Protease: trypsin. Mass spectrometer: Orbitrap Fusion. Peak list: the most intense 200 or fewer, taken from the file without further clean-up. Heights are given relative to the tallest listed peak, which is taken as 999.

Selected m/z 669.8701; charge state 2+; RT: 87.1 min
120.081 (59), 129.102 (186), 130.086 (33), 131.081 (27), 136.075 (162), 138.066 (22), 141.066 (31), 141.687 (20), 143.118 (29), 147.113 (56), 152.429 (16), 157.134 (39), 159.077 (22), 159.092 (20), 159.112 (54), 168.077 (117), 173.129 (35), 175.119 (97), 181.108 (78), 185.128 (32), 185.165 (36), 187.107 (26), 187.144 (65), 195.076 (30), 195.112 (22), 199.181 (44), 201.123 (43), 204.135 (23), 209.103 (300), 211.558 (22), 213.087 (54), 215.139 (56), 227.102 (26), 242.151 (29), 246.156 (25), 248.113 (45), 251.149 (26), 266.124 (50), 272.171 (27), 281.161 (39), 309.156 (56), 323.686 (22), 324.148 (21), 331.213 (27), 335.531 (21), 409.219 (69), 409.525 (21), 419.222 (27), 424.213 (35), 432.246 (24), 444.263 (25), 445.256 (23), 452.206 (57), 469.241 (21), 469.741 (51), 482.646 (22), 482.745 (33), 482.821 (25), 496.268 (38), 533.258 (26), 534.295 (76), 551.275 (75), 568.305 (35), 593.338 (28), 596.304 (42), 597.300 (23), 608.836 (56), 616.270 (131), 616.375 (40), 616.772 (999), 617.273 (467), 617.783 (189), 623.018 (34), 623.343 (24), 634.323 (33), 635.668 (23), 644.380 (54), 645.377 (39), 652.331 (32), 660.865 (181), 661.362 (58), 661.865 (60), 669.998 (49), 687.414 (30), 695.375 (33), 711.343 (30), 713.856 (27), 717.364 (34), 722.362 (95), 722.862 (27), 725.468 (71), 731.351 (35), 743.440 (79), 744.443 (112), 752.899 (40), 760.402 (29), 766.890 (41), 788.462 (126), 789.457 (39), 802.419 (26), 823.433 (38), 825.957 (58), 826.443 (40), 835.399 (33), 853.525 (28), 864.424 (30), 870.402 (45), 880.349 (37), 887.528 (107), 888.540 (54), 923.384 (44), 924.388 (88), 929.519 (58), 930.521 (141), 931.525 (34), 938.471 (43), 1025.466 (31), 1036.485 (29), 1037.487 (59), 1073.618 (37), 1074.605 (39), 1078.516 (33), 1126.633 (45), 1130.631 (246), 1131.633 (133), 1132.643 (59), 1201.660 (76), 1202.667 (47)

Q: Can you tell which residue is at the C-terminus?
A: Arginine [R].

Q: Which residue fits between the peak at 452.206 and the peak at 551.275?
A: A difference of 99.069 is observed; it matches valine (V), residue mass 99.068.

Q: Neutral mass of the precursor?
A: First m/z − 1.00728, then × 2: 1337.726 Da.

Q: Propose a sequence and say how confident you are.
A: HAGWVTAASVLAR (prob. 0.99)

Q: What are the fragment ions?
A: 159.092 (W immonium), 175.119 (y1), 181.108 (a2), 209.103 (b2), 246.156 (y2), 248.113 (b3-18), 266.124 (b3), 444.263 (y9^2), 452.206 (b4), 533.258 (b5-18), 551.275 (b5), 616.375 (y6), 652.331 (b6), 660.865 (p-18^2), 661.362 (p-18^2 isotope), 661.865 (p-18^2 2nd isotope), 687.414 (y7), 788.462 (y8), 887.528 (y9), 1073.618 (y10), 1130.631 (y11), 1131.633 (y11 isotope), 1132.643 (y11 2nd isotope), 1201.660 (y12), 1202.667 (y12 isotope)

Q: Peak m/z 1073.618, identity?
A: Ion y10 is the peak at m/z 1073.618: the last 10 residues (WVTAASVLAR), charge 1+.

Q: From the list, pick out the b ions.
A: b2, b3, b4, b5 and b6.

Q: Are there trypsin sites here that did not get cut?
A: Zero missed sites.

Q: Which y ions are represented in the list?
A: y1, y2, y6, y7, y8, y9, y10, y11 and y12.